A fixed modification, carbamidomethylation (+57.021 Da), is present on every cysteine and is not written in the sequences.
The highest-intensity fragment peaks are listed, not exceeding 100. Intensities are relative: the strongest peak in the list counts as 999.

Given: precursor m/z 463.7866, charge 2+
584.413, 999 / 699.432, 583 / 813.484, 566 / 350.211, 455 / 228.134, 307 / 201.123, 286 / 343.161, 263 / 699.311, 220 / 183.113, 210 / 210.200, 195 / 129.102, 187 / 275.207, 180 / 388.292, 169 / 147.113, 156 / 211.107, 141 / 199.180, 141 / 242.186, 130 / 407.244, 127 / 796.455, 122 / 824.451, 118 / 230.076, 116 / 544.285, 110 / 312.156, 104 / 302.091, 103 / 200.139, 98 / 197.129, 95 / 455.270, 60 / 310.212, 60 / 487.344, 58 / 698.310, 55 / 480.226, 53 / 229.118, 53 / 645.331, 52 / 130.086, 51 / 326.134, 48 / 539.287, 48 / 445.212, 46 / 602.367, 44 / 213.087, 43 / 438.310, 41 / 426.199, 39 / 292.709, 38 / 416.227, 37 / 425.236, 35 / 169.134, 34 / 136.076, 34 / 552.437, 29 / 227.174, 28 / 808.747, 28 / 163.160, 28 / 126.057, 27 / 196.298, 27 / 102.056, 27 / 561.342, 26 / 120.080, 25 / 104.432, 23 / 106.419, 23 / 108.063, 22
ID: INDPVLKK
Reliability: firm, 99%
Modified residues: none; Molecular formula: C42H75N11O12; Monoisotopic mass: 925.5597 Da; Share of listed intensity explained: 57%; Backbone bonds with an ion: 6 of 7; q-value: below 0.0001; Source protein: Ribosome-recycling factor (frr, A0A3Q8CXN1); Residues: 3-10; Residues whose order the peaks leave open: P4-V5
Peak identities: y5 (584.413), y7 (813.484), b2 (228.134), b3 (343.161), y1-H2O (129.102), y2 (275.207), y3 (388.292), y1 (147.113), b2-NH3 (211.107), int. LK (242.186), y7++ (407.244), y7-NH3 (796.455), int. ND (230.076), int. DPV (312.156), a2 (200.139), int. PV (197.129), prec-NH3++ (455.270), int. PVL (310.212), y1-NH3 (130.086), b3-NH3 (326.134), b5 (539.287), int. DP (213.087), int. PVLK (438.310), int. NDPV (426.199), y5++ (292.709), int. DPVL (425.236), int. PV-CO (169.134)

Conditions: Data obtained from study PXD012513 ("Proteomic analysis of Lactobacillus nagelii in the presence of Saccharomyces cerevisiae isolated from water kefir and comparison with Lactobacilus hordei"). Conditions of this sample: organism: Liquorilactobacillus hordei; strain: TMW 1.1822; material: whole culture cells; treatment: none (single culture); time: 10 hour; medium: water kefir medium. Enzymatic digestion was performed using trypsin. Setup: Q Exactive HF, HCD.